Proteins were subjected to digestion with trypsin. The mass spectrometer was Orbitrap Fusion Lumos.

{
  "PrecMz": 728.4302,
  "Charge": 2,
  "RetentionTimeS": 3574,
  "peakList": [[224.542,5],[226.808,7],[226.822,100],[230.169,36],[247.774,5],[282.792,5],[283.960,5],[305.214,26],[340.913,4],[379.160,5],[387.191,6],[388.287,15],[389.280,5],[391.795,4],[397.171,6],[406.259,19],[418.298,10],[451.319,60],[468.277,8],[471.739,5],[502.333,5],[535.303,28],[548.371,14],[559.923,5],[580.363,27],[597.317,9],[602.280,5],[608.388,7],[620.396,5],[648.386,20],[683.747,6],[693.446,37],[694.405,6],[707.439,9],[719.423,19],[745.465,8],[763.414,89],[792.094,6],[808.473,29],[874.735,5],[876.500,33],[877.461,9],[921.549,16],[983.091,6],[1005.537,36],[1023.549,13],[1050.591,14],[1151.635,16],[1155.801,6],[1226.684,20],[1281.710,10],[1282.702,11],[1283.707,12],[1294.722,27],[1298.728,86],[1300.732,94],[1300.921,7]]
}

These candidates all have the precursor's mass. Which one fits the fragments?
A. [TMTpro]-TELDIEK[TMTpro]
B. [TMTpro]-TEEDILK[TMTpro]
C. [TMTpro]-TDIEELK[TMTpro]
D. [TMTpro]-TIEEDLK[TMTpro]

Option A. Matching the b and y ions to the spectrum gives 12 for A, 6 for B, 6 for C and 6 for D.

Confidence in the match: firm
Assignments: 763.414 [b4], 451.319 [y1], 693.446 [y3], 1005.537 [b6], 876.500 [b5], 808.473 [y4], 535.303 [b2], 580.363 [y2], 305.214 [cleaved tag], 648.386 [b3], 719.423 [prec-H2O^2+], 406.259 [b1], 921.549 [y5], 1050.591 [y6], 620.396 [a3]